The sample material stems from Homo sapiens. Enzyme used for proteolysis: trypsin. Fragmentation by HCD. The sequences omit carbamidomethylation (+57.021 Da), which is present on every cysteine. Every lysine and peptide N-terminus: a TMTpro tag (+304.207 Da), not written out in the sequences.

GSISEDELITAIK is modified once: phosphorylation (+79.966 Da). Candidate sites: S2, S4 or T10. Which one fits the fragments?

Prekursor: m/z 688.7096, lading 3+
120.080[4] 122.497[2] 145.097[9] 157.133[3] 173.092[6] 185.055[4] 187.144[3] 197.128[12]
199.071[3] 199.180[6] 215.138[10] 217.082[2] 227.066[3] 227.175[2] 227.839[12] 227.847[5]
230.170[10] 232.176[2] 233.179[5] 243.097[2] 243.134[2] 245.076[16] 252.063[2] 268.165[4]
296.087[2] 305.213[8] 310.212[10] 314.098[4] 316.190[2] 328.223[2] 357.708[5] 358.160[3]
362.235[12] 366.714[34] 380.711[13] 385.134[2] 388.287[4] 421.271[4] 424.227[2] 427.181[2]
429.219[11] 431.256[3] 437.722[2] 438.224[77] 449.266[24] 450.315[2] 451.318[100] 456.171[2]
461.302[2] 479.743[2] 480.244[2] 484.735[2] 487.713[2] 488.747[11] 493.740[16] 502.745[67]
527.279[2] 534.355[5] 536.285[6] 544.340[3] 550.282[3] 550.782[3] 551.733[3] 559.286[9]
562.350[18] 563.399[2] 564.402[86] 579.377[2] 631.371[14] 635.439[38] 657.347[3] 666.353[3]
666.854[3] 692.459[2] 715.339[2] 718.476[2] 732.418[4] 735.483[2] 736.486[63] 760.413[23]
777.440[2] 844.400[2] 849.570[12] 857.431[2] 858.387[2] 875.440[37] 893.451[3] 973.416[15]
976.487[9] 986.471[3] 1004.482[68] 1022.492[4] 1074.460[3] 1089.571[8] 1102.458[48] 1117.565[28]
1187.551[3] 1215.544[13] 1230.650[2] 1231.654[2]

With the modification on S4 there is a fit to b2 at 449.266 and b3 at 562.350; with it on S2 there is not. Judged by y4 at 736.486, b6 at 973.416 and b7 at 1102.458, the fit is to S4 and not to T10. S4 is the modified position, so the peptide reads GSIS[Phospho]EDELITAIK.

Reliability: 99%
Peak assignments:
y1	451.318
y2	564.402
b7-H3PO4	1004.482
y4	736.486
b7	1102.458
y3	635.439
b6-H3PO4	875.440
b8-H3PO4	1117.565
b2	449.266
b5-H3PO4	760.413
b3	562.350
int(ED)	245.076
b6	973.416
b4-H3PO4	631.371
b8	1215.544
b1	362.235
y5	849.570
int(IT-H2O)	197.128
int(IT)	215.138
int(LIT-H2O)	310.212
int(TA-CO)	145.097
whole tag	305.213
int(TA)	173.092
int(LI-CO)	199.180
a3	534.355
a2	421.271
int(DEL)	358.160
a8	1187.551
int(IT-CO)	187.144
b3-H2O	544.340
b2-H2O	431.256
a7	1074.460
int(ED-H2O)	227.066
int(LIT)	328.223
y4-H2O	718.476
b5	858.387
b9-H3PO4 13C	1231.654
int(EL)	243.134
int(ED-CO)	217.082
b9-H3PO4	1230.650
int(LI)	227.175